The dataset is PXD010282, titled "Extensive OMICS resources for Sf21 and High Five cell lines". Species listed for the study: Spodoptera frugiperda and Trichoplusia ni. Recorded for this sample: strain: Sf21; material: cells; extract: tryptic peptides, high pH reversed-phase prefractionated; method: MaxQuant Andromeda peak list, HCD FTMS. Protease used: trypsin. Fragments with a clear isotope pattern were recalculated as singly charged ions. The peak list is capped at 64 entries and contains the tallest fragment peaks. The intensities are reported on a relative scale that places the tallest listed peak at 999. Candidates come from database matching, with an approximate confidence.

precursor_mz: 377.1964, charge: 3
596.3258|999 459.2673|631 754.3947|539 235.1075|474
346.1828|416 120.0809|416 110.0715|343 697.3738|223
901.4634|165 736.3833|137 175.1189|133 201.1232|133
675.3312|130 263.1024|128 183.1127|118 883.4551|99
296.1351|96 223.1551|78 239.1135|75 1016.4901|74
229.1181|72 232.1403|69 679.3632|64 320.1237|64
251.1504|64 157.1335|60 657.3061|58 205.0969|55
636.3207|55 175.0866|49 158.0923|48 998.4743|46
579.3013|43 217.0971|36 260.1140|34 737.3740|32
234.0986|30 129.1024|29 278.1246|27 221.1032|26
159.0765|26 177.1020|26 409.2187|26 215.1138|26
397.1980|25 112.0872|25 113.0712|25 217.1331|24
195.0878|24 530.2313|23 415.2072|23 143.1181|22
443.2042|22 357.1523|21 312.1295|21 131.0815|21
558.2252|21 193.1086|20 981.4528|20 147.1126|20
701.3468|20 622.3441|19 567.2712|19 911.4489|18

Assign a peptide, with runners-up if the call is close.
1. IDFGTHINGR (99%)

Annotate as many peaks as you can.
175.1189 y1; 232.1403 y2; 346.1828 y3; 459.2673 y4; 596.3258 y5; 697.3738 y6; 754.3947 y7; 901.4634 y8; 1016.4901 y9; 229.1181 b2; 158.0923 y1-NH3; 215.1138 y2-NH3; 579.3013 y5-NH3; 679.3632 y6-H2O; 736.3833 y7-H2O; 737.3740 y7-NH3; 883.4551 y8-H2O; 998.4743 y9-H2O; 201.1232 a2; 131.0815 GT-CO internal; 159.0765 GT internal; 177.1020 FG-CO internal; 205.0969 FG internal; 221.1032 TH-H2O internal; 223.1551 HI-CO internal; 235.1075 DF-CO internal; 239.1135 TH internal; 251.1504 HI internal; 263.1024 DF internal; 278.1246 GTH-H2O internal; 296.1351 GTH internal; 320.1237 DFG internal; 409.2187 GTHI internal; 443.2042 FGTH internal; 110.0715 immonium H; 112.0872 immonium R-NH3; 120.0809 immonium F

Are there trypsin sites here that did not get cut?
Missed cleavages: none.

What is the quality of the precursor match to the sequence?
Computed m/z 377.1965, giving -0.2 ppm error.

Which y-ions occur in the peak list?
y1, y2, y3, y4, y5, y6, y7, y8 and y9.